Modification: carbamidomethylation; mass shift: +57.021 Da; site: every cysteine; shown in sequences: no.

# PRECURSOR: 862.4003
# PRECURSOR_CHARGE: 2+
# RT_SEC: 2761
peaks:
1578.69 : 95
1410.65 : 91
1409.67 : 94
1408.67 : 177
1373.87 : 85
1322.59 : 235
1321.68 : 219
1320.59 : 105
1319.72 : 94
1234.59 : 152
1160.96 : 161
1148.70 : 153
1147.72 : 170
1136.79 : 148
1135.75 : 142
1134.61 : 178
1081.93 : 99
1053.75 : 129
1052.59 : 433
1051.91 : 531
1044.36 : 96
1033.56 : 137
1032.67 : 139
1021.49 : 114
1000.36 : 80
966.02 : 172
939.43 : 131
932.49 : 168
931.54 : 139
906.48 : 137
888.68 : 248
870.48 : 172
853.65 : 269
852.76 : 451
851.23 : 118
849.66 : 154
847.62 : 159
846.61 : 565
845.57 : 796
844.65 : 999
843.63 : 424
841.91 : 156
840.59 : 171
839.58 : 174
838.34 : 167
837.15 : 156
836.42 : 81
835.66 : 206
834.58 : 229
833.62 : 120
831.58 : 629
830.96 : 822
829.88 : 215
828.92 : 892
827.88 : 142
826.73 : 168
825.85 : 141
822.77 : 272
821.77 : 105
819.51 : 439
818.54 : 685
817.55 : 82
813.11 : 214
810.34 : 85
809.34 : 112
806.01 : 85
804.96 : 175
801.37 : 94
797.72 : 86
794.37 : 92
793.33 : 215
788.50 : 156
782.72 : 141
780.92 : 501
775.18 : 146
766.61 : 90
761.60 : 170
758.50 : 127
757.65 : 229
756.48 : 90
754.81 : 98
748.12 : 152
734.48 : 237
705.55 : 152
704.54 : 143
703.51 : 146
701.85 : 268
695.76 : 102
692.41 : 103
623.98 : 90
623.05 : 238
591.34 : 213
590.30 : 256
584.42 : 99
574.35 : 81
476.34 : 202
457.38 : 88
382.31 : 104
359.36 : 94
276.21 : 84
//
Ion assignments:
- 276.21: y2 +EK
- 476.34: y4 +AE
- 590.30: y5 +N
- 703.51: y6 +L
- 818.54: y7 +D
- 931.54: y8 +L
- 1032.67: y9 +T
- 1147.72: y10 +D
- 574.35: y10^2+
- 1234.59: y11 +S
- 1321.68: y12 +S
- 1408.67: y13 +S
- 761.60: y14^2+ +L
- 804.96: y15^2+ +S
- 692.41: b7
- 793.33: b8 +T
- 906.48: b9 +L
- 1021.49: b10 +D
- 1134.61: b11 +L
- 1319.72: b13 +NA
- 801.37: y7-NH3
- 794.37: b8 isotope
- 819.51: y7 isotope
- 1135.75: b11 isotope
- 1148.70: y10 isotope
- 1409.67: y13 isotope
Interpretation: DSLSSSDTLDLNAEEK
ID confidence: 99%
Mods: none
Chemical formula: C69H114N18O33
Theoretical neutral mass: 1722.7796 Da
Intensity explained: 22%
Bond coverage: 14 of 15
Protein: [F-actin]-monooxygenase MICAL3 (Mical3, Q8CJ19)
Position in protein: 625-640
Precursor neutral mass: 1722.786 Da
Order not shown by the fragments: E15-K16

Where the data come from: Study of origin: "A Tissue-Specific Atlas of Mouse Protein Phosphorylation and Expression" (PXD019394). The sample is from Mus musculus. The digestion used trypsin. Instrument = LTQ Orbitrap; fragmentation = CID. Fragment masses are of low resolution, good to about 0.5 m/z.